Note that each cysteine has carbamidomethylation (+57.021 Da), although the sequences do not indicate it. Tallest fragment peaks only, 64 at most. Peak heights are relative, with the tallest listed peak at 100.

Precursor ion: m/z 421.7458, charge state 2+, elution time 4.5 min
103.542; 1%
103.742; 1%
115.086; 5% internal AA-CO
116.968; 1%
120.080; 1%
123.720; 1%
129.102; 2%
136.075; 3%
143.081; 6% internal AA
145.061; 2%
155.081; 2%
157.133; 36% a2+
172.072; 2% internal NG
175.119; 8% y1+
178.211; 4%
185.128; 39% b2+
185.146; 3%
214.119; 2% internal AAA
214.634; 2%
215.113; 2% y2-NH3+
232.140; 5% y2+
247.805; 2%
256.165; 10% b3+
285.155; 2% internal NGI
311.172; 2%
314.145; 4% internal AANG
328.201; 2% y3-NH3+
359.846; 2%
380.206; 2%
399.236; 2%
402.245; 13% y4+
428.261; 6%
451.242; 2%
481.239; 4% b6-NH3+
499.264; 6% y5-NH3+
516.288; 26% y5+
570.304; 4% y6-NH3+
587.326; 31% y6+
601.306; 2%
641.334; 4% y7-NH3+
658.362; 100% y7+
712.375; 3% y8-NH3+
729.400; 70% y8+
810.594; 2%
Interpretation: IAAANGIGR
Match confidence: 99%
Modifications: none
Elemental formula: C35H63N13O11
Theoretical neutral mass: 841.4770 Da
Mass error: +0.1 ppm
Backbone bonds with an ion: 7 of 8
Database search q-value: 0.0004
Measured neutral mass: 841.477 Da

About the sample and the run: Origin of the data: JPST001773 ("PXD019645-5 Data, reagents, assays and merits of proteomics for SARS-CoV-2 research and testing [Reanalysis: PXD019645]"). The digest was prepared with trypsin. Instrument | Orbitrap Fusion Lumos.